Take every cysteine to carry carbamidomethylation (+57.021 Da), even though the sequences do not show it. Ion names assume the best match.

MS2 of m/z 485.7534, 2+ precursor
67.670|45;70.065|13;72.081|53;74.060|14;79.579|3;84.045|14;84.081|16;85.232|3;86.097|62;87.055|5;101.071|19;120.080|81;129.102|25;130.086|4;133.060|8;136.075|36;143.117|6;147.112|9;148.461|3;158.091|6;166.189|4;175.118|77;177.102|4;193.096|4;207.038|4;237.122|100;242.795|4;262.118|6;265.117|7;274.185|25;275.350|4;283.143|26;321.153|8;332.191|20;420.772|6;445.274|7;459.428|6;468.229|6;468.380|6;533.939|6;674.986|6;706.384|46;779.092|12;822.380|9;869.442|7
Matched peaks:
147.11 y1 +K
332.19 y3 +GQ
445.27 y4 +L
706.38 y6 +NF
869.44 y7 +Y
265.12 b2 +TY
129.10 y1-H2O
130.09 y1-NH3
74.06 a1
237.12 a2
262.12 int(NF)
84.05 Imm-Q-NH3
84.08 Imm-K-NH3
86.10 Imm-L/I
87.06 Imm-N
101.07 Imm-Q
120.08 Imm-F
136.08 Imm-Y
Peptide: TYNFLGQK (95%)
Molecular formula: C45H67N11O13 | Monoisotopic mass: 969.4920 Da | Share of listed intensity explained: 57% | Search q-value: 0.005 | Neutral mass: 969.492 Da | Stretches of unproven order: N3-F4, G6-Q7

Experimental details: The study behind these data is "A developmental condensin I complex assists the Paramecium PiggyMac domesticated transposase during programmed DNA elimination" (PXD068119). Organism: Paramecium tetraurelia. The study asks how the Paramecium PiggyMac (Pgm) domesticated transposase and its PgmL partners are targeted during programmed DNA elimination. Proximity labelling proteomes of Pgm and PgmL4a revealed condensin I subunits, and immunoprecipitations of a developmental condensin tested its physical links to the cleavage machinery. The protease used was trypsin. Which instrument? timsTOF Pro 2.